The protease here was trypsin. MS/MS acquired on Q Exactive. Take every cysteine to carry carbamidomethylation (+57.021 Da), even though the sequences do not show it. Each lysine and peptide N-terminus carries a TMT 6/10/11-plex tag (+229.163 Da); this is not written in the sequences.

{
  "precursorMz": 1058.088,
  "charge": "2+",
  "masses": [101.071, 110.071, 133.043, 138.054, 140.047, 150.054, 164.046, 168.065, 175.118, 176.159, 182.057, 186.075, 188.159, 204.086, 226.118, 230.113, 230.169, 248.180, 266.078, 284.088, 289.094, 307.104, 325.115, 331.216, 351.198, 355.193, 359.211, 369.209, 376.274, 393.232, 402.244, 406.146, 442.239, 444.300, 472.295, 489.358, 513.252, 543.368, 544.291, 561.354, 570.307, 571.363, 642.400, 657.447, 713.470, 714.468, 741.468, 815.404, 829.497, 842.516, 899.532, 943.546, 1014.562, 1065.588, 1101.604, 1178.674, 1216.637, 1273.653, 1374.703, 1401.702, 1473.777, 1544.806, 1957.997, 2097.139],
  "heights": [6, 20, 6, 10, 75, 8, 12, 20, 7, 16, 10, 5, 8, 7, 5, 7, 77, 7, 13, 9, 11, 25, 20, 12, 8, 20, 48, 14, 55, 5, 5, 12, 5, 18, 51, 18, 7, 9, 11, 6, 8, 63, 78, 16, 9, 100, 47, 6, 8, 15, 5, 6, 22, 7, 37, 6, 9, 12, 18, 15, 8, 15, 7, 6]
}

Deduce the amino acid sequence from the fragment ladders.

The 2+ precursor at m/z 1058.088 corresponds to a neutral mass of 2114.161 Da.

Here is the y series, read from the C-terminus and starting from water plus a proton (19.018):
y1 376.274: +357.256 = K(+229.16)
y2 489.358: +113.084 = L/I
y4 657.447: +168.089 = a gap that fits A + P (order open)
y5 714.468: +57.021 = G
y6 829.497: +115.029 = D
y7 943.546: +114.049 = N
y9 1101.604: +158.058 = a gap that fits A + S, or G + T (order open)
y10 1216.637: +115.033 = D
y11 1273.653: +57.016 = G
y12 1374.703: +101.050 = T
y13 1473.777: +99.074 = V
y14 1544.806: +71.029 = A
Final y -> MH+: 570.36 = a gap of unknown composition

For the b series, read from the N-terminus and start from a proton (1.007):
b1 359.211: +358.204 = E with the terminal +229.16
b2 472.295: +113.084 = L/I
b3 571.363: +99.068 = V
b4 642.400: +71.037 = A
b5 741.468: +99.068 = V
b6 842.516: +101.048 = T
b7 899.532: +57.016 = G
b8 1014.562: +115.030 = D
b? 1401.702: +387.140 = a gap of unknown composition

Together the steps give ELVAVTGD<gap 158.058>NDG<gap 168.089>LK, with each open stretch written as its mass. I and L are not distinguished.

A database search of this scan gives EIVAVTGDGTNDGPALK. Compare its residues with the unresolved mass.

GT weighs 158.069, for the gap of 158.058.
PA weighs 168.090, for the gap of 168.089.
The peptide's calculated mass is 2114.162 Da.

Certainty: almost certain, 99%
Peak assignments:
internal GPA: 226.118
tag ion: 230.169
a1: 331.216
b1: 359.211
y1: 376.274
a2: 444.300
b2: 472.295
y2: 489.358
a3: 543.368
b3: 571.363
b4: 642.400
y4: 657.447
a5: 713.470
y5: 714.468
b5: 741.468
y6: 829.497
b6: 842.516
b7: 899.532
y7: 943.546
b8: 1014.562
y9: 1101.604
y10: 1216.637
y11: 1273.653
y12: 1374.703
b12: 1401.702
y13: 1473.777
y14: 1544.806